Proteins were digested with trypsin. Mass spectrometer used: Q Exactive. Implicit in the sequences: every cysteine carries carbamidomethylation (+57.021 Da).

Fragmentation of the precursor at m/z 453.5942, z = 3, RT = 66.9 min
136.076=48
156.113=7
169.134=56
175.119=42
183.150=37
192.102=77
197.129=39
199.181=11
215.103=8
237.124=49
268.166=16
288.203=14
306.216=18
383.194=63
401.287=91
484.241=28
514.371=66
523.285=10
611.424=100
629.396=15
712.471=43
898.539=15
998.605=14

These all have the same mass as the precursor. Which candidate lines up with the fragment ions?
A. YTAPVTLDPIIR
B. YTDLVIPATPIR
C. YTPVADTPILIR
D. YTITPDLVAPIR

The answer is YTPVADTPILIR, option C. How many b and y ions does each candidate match? 3 for A, 2 for B, 8 for C and 2 for D.

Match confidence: 0.99
Peak identities: 136.076 -> immonium Y | 169.134 -> int(PV-28) | 175.119 -> y1 | 197.129 -> int(PV) | 237.124 -> a2 | 268.166 -> int(PVA) | 288.203 -> y2 | 306.216 -> y5(2+) | 383.194 -> int(PVAD) | 401.287 -> y3 | 484.241 -> int(PVADT) | 514.371 -> y4 | 611.424 -> y5 | 712.471 -> y6 | 898.539 -> y8